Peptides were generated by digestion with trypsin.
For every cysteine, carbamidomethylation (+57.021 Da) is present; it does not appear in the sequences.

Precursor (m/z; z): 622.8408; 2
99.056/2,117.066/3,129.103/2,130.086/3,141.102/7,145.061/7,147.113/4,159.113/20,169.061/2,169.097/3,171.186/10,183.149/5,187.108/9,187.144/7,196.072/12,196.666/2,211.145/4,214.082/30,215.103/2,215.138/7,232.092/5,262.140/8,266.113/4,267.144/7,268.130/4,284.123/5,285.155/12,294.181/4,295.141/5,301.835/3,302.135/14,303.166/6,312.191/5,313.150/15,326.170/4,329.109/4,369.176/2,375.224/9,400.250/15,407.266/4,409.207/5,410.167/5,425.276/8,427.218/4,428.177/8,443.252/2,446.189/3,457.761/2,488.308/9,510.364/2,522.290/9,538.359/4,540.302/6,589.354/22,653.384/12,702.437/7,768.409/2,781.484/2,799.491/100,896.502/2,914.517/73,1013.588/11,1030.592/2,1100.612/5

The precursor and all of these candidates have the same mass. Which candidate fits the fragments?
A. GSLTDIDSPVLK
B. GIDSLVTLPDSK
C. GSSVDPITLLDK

Option C: GSSVDPITLLDK.

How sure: confident, 99%
Fragment ions: [(799.491, "y7"), (914.517, "y8"), (214.082, "b3-18"), (589.354, "y5"), (159.113, "SV-28 internal"), (313.150, "b4-18"), (400.250, "y7^2"), (302.135, "SVD internal"), (653.384, "PITLLD internal"), (1013.588, "y9"), (375.224, "y3"), (187.108, "SV internal"), (488.308, "y4"), (262.140, "y2"), (425.276, "PITL internal"), (428.177, "b5-18"), (702.437, "y6"), (187.144, "IT-28 internal"), (145.061, "b2"), (215.138, "IT internal"), (284.123, "SVD-18 internal"), (1100.612, "y10"), (232.092, "b3"), (183.149, "PI-28 internal"), (312.191, "PIT internal"), (294.181, "PIT-18 internal"), (427.218, "DPIT internal"), (211.145, "PI internal"), (538.359, "PITLL internal"), (326.170, "DPI internal"), (147.113, "y1"), (446.189, "b5"), (117.066, "a2"), (130.086, "y1-17"), (169.097, "SV-18 internal"), (457.761, "y8^2"), (129.103, "y1-18"), (781.484, "y7-18"), (896.502, "y8-18"), (443.252, "TLLD internal"), (215.103, "VD internal")]